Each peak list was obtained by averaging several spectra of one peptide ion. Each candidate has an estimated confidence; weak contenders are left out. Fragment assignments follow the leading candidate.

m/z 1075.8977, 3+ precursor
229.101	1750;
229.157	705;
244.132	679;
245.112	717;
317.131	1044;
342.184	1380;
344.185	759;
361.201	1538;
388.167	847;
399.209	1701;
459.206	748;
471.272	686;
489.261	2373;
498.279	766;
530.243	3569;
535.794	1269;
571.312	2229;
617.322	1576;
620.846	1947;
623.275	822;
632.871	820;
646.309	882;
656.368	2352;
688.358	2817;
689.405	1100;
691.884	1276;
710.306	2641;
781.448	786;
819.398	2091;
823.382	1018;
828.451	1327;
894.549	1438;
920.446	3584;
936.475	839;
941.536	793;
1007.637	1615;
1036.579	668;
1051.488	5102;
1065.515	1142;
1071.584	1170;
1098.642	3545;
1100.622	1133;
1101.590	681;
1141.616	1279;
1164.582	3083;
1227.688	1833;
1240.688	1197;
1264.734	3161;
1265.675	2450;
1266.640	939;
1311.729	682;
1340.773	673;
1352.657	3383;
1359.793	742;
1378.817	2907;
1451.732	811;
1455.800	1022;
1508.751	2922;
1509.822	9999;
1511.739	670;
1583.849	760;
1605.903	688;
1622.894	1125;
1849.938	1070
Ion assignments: 1098.642: y9, 1227.688: y10 +E, 1340.773: y11 +I, 1455.800: y12 +D, 1583.849: y13 +Q
Best match: MFDDDILPIIGGLEIQDIEPMQLLEVIR
ID confidence: 60%

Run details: Origin (species): Escherichia coli. Fragmentation | HCD.